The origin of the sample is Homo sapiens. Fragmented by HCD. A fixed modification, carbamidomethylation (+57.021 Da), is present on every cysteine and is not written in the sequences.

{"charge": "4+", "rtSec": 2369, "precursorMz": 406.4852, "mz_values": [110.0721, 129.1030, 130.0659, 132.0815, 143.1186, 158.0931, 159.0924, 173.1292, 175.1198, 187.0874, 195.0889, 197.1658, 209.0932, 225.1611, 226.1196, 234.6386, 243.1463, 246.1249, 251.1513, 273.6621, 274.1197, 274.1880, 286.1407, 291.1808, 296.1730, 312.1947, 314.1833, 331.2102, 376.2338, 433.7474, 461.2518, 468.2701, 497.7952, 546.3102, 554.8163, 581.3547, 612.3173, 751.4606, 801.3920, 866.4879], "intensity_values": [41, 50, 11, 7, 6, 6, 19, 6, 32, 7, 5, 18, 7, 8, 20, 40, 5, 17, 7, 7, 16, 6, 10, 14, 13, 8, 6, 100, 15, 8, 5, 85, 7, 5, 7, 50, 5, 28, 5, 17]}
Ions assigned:
H immonium	110.0721
y1-17	158.0931
W immonium	159.0924
y1	175.1198
HG internal	195.0889
b2-17	225.1611
y4^2	234.6386
NK internal	243.1463
SW-28 internal	246.1249
LH internal	251.1513
SW internal	274.1197
y2	274.1880
DGI internal	286.1407
y5^2	291.1808
b3-17	312.1947
y3-17	314.1833
y3	331.2102
y7^2	376.2338
y8^2	433.7474
y12^3	461.2518
y4	468.2701
y9^2	497.7952
y10^2	554.8163
y5	581.3547
b5-17	612.3173
y7	751.4606
y8	866.4879
Rank 1: KLSWNKDGILHGVR
Match confidence: 0.99
Mods: none | Elemental formula: C73H119N23O19 | Matched intensity: 78% | Backbone bonds with an ion: 10 of 13 | From protein: Tumor necrosis factor ligand superfamily member 8 (TNFSF8, P32971) | Neutral mass: 1621.912 Da